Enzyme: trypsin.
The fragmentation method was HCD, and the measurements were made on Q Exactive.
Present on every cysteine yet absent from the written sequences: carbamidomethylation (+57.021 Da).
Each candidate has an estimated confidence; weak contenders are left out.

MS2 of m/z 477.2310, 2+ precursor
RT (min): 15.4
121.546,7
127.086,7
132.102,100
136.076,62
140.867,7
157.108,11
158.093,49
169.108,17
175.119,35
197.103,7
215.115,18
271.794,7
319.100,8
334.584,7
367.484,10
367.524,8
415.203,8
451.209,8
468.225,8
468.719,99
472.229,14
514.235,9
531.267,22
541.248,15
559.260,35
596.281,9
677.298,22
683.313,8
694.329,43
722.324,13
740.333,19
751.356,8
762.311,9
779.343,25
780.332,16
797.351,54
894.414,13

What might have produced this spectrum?
- RGGSGGSYGR | 0.99

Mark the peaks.
136.08 Y immonium, 157.11 y1-18, 158.09 y1-17, 175.12 y1, 197.10 b2-17, 215.12 y2-17, 415.20 b5, 468.23 parent-18^2, 468.72 parent-17^2, 472.23 b6, 531.27 a7, 541.25 b7-18, 559.26 b7, 596.28 y6, 683.31 y7, 694.33 a8, 722.32 b8, 740.33 y8, 762.31 b9-17, 779.34 b9, 780.33 y9-17, 797.35 y9

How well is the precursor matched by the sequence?
By calculation the m/z is 477.2310, which means an error of 0.0 ppm.

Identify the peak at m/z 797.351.
You are looking at y9 at m/z 797.351, which corresponds to the last 9 residues (GGSGGSYGR), charge 1+.

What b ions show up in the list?
b5, b6, b7, b8 and b9.